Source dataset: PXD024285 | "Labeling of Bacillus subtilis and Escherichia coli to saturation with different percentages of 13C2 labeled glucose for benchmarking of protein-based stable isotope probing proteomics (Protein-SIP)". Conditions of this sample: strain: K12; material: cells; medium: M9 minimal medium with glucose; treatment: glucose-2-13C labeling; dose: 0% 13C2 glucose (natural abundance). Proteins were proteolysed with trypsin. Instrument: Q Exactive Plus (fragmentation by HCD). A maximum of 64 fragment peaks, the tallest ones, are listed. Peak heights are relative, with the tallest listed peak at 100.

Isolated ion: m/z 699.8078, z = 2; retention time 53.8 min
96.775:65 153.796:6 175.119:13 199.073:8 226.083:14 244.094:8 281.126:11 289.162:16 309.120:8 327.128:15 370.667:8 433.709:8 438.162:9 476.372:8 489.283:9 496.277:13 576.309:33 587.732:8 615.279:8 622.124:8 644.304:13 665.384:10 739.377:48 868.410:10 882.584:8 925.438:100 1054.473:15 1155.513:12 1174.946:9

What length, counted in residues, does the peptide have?
It has 13 residues.

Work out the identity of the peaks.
[(175.119, "y1"), (226.083, "b2-H2O"), (244.094, "b2"), (289.162, "y3"), (327.128, "b3-H2O"), (489.283, "y5"), (576.309, "y6"), (739.377, "y7"), (868.410, "y8"), (925.438, "y9"), (1054.473, "y10"), (1155.513, "y11")]

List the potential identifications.
ENTEGEYSSLGGR
Chance of being right: 0.99

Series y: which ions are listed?
y1, y3, y5, y6, y7, y8, y9, y10 and y11.

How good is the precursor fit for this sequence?
Since the calculated m/z is 699.8102, the error works out to -3.5 ppm.